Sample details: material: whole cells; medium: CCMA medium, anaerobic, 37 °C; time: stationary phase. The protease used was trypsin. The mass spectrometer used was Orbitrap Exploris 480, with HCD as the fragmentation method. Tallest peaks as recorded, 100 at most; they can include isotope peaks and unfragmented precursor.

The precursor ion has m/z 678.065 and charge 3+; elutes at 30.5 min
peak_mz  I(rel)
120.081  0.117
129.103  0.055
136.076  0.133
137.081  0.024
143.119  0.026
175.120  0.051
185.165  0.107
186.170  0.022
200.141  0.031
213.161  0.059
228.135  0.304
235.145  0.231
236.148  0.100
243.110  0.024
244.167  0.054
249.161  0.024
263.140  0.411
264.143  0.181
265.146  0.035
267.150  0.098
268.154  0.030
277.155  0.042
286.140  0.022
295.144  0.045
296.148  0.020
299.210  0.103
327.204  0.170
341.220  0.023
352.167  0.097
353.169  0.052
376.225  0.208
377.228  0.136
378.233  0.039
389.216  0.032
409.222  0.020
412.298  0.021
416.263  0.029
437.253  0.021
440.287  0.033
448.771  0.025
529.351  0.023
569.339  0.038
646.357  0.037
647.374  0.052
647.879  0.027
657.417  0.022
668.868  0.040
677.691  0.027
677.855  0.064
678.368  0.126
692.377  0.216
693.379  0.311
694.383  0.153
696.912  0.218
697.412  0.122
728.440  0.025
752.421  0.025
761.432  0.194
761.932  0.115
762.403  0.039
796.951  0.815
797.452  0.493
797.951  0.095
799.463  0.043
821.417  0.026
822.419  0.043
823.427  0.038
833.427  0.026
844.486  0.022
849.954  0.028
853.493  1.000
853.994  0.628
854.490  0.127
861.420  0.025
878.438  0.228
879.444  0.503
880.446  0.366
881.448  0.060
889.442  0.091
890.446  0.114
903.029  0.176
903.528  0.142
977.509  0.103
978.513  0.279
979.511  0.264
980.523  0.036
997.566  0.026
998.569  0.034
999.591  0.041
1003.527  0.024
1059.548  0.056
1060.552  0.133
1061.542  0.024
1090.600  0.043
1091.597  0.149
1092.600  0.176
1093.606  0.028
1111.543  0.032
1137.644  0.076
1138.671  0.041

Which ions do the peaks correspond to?
853.493  y17(2+)
796.951  y16(2+)
853.994  y17(2+) iso1
797.452  y16(2+) iso1
228.135  b3
696.912  y14(2+)
761.432  y15(2+)
903.029  y18(2+)
327.204  b4
903.528  y18(2+) iso1
854.490  y17(2+) iso2
697.412  y14(2+) iso1
761.932  y15(2+) iso1
299.210  a4
797.951  y16(2+) iso2
1137.644  y12
647.374  y13(2+)
175.120  y1
440.287  b5
200.141  a3
416.263  y4
647.879  y13(2+) iso1
752.421  b16(2+)
728.440  y7
448.771  y9(2+)
529.351  y5
844.486  y17-18(2+)

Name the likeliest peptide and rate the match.
GGLVIAEVRPGSPAAQLGLAR
P(correct): 99%
Likely also present: VYLVGEPSVSFR, 2+, precursor 676.87. Ions: b2 263.140, b3 376.225, y3 409.222, y6 692.377, y7 821.417, y8 878.438, y9 977.509, y10 1090.600